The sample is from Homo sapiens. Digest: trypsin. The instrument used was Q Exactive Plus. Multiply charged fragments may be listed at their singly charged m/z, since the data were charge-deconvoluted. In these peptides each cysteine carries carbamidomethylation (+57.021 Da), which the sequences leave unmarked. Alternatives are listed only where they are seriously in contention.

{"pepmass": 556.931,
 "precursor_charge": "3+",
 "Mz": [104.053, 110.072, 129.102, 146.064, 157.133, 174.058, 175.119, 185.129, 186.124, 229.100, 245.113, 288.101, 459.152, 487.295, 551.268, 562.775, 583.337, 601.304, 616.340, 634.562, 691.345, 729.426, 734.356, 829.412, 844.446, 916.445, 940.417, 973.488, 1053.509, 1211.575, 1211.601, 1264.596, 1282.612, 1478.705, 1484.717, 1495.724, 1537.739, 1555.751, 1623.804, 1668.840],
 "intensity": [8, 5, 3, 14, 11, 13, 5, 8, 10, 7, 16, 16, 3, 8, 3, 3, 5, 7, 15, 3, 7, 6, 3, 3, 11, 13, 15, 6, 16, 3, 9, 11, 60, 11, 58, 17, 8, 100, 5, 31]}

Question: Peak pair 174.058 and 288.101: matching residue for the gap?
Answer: The gap is 114.043, which matches asparagine (N), residue mass 114.043.

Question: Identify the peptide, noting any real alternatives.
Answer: {"(+42.01)-MNVGTAHSEVNPNTR": "near certain"}

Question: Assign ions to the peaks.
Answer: 104.053 (immonium M), 110.072 (immonium H), 146.064 (a1), 174.058 (b1), 175.119 (y1), 288.101 (b2), 562.775 (y10^2+), 601.304 (y5), 691.345 (y13^2+), 829.412 (y7), 916.445 (y8), 1053.509 (y9), 1264.596 (y12-H2O), 1282.612 (y12), 1478.705 (y14-NH3), 1495.724 (y14)

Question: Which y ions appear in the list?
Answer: y1, y5, y7, y8, y9, y10, y12, y13 and y14.

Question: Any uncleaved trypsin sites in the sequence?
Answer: Missed sites: 0.